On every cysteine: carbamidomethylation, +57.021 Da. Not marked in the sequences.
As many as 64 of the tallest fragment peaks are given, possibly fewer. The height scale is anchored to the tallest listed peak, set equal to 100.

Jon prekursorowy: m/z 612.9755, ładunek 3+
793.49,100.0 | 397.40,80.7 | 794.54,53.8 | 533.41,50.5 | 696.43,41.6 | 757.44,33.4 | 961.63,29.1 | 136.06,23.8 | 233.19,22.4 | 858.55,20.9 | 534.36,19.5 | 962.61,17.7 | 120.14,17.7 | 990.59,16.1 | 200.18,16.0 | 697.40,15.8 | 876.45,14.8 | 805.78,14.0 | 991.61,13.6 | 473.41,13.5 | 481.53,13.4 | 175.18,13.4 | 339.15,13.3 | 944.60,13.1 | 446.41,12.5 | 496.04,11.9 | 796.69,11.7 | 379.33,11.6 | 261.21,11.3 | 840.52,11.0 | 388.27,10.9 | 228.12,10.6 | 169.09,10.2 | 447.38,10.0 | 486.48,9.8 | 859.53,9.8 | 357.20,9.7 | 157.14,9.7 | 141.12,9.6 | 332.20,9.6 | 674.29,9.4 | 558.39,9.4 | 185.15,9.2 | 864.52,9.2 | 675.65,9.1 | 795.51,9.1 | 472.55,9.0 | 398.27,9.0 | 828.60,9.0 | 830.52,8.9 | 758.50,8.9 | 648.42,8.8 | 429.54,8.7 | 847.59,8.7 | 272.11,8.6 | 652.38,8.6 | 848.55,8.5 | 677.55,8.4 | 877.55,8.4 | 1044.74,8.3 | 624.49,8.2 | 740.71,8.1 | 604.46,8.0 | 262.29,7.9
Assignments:
* 120.14 = F immonium
* 136.06 = Y immonium
* 157.14 = y1-H2O
* 175.18 = y1
* 357.20 = b4
* 397.40 = y7(2+)
* 446.41 = y4
* 481.53 = y9(2+)
* 533.41 = y5
* 534.36 = y5 M+1
* 696.43 = y6
* 697.40 = y6 M+1
* 757.44 = b8-H2O
* 758.50 = b8-H2O M+1
* 793.49 = y7
* 794.54 = y7 M+1
* 864.52 = y8
* 876.45 = b9
* 877.55 = b9 M+1
* 961.63 = y9
* 962.61 = y9 M+1
Peptide: GPTTPFSSTPAPYSAISR
Match confidence: 99%
PTMs: none
Chemical formula: C82H125N21O27
Mass error: -0.4 ppm
Explained intensity: 56%
Protein: Uncharacterized protein (TGME49_264040, S8F8E7)
Location: 32-49
Order not fixed by the main ion series: G1-T4, P5-T9, A15-S17

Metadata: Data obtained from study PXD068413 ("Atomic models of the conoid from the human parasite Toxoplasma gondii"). Sample origin: Toxoplasma gondii. Peptides were generated by digestion with trypsin. Acquired on Orbitrap Eclipse. Expect fragment mass errors of up to 0.5 m/z.